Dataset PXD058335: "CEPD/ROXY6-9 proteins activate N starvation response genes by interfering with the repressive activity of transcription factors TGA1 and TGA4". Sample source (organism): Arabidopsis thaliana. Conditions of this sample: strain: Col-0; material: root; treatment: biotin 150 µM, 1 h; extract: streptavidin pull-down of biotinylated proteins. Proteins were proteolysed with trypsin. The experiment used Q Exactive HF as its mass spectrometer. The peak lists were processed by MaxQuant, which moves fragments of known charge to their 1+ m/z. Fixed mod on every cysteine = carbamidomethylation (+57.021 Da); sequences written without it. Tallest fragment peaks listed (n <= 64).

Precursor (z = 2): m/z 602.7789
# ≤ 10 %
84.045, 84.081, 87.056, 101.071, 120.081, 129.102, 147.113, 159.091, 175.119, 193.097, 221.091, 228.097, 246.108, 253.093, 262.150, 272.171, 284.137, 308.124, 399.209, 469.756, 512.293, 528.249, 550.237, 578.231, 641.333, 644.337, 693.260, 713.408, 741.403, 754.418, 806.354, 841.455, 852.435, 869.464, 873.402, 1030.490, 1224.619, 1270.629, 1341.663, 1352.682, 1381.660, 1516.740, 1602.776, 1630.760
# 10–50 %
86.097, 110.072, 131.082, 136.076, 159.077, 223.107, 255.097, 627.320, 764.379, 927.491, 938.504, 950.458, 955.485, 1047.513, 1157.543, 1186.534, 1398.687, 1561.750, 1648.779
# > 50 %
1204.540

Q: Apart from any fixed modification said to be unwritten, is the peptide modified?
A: Yes, it is modified: formylation on the N-terminus.

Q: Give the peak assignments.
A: 175.119 -> y1 +R, 262.150 -> y2 +S, 399.209 -> y3 +H, 512.293 -> y4 +I, 627.320 -> y5 +D, 764.379 -> y6 +H, 950.458 -> y7 +W, 1047.513 -> y8 +P, 255.097 -> b2 +[+27.9949]-EP, 578.231 -> b4 +WH, 693.260 -> b5 +D, 1030.490 -> y8-NH3, 550.237 -> a4, 1204.540 -> precursor, 84.045 -> imm(E-H2O), 86.097 -> imm(L/I), 110.072 -> imm(H), 159.091 -> imm(W)

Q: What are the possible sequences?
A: [+27.9949]-EPWHDIHSR (probable)

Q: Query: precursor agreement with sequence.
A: Compared with the calculated m/z (602.7783), the error amounts to +0.9 ppm.

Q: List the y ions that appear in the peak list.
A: y1, y2, y3, y4, y5, y6, y7 and y8.